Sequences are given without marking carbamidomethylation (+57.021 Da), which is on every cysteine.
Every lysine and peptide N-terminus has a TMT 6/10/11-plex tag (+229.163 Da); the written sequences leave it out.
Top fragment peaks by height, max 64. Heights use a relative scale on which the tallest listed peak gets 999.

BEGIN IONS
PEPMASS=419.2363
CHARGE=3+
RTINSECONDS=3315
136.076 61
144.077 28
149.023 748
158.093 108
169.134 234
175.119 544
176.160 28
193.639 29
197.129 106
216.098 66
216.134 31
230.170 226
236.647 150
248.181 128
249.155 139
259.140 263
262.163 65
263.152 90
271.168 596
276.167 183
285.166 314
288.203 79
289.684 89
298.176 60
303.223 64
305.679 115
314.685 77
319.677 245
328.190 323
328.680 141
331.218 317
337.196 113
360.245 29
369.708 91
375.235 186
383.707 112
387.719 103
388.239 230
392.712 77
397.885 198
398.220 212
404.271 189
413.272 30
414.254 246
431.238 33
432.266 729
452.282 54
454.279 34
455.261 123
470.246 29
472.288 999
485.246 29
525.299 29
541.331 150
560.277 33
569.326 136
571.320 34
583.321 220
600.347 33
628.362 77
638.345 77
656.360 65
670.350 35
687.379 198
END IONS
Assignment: TTHSQPVTR, 99%
Modified residues: only the fixed ones; Theoretical neutral mass: 1254.6883 Da; Mass error: -1.0 ppm; Matched intensity: 63%; Bonds covered: 8 of 8; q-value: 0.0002; From protein: Mucin-5AC (MUC5AC, P98088); Taxon: Homo sapiens; Neutral mass: 1254.687 Da
Explained peaks: y1-NH3 158.093 | internal PV-CO 169.134 | y1 175.119 | internal PV 197.129 | internal SQ 216.098 | whole tag 230.170 | y4^2 236.647 | y2-NH3 259.140 | y2 276.167 | b3^2 285.166 | internal PVT 298.176 | a1 303.223 | b4-H2O^2 319.677 | b4^2 328.680 | b1 331.218 | y3 375.235 | b5-H2O^2 383.707 | b5^2 392.712 | a2 404.271 | b2-H2O 414.254 | b2 432.266 | y4-H2O 454.279 | y4-NH3 455.261 | y4 472.288 | a3 541.331 | b3 569.326 | y5-NH3 583.321 | y5 600.347 | a4 628.362 | b4-H2O 638.345 | b4 656.360 | y6-NH3 670.350 | y6 687.379

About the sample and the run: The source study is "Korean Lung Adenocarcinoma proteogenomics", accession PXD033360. Source organism: Homo sapiens. Sample conditions: material: lung tissue; clinical group: never-smoker lung adenocarcinoma without EGFR or ALK alteration; extract: tryptic peptides, high-pH reversed-phase fraction, global proteome; fraction: 1. The sample was digested using trypsin. Which instrument and fragmentation? Q Exactive and HCD.